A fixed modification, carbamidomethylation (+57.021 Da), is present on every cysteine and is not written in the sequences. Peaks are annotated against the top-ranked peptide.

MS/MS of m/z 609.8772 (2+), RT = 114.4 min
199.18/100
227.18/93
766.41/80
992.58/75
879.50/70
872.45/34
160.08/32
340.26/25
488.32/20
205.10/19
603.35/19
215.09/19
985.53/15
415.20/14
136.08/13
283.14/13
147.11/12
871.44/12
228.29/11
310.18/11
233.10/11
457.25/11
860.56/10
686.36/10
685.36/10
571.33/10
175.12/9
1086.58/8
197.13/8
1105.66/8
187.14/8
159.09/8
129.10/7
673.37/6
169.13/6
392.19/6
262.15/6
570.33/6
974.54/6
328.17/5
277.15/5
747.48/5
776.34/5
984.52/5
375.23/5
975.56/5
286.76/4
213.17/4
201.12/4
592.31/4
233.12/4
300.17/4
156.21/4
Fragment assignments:
- y_1, 175.12
- y_2, 262.15
- y_3, 375.23
- y_4, 488.32
- y_5, 603.35
- y_6, 766.41
- y_7, 879.50
- y_8, 992.58
- y_9, 1105.66
- b_2, 227.18
- b_3, 340.26
- y_8-NH3, 975.56
- a_2, 199.18
- internal LS, 201.12
- internal LY, 277.15
- internal LYD, 392.19
- Y immonium, 136.08
First choice: LLLLYDLLSR
Estimated confidence: 0.99
PTMs: none; Elemental formula: C58H99N13O15; Explained intensity: 60%; Bond coverage: 9 of 9; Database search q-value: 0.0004; Precursor neutral mass: 1217.740 Da
Further peaks fit a co-eluting peptide: MAFWDLFYK [z=2] - y_1 147.11, y_2 310.18, y_3 457.25, y_4 570.33, y_5 685.36, y_6 871.44

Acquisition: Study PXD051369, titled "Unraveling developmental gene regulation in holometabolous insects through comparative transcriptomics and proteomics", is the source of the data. Organism: Bombyx mori. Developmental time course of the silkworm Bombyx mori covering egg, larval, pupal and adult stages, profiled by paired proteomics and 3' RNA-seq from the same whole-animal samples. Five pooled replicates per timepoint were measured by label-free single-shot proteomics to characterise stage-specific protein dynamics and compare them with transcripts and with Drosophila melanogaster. Recorded for this sample: material: whole animal; time: pupa, day 3 post-pupation; stage: pupa. Cleavage enzyme: trypsin. Fragmentation by HCD; spectra measured on Orbitrap Exploris 480.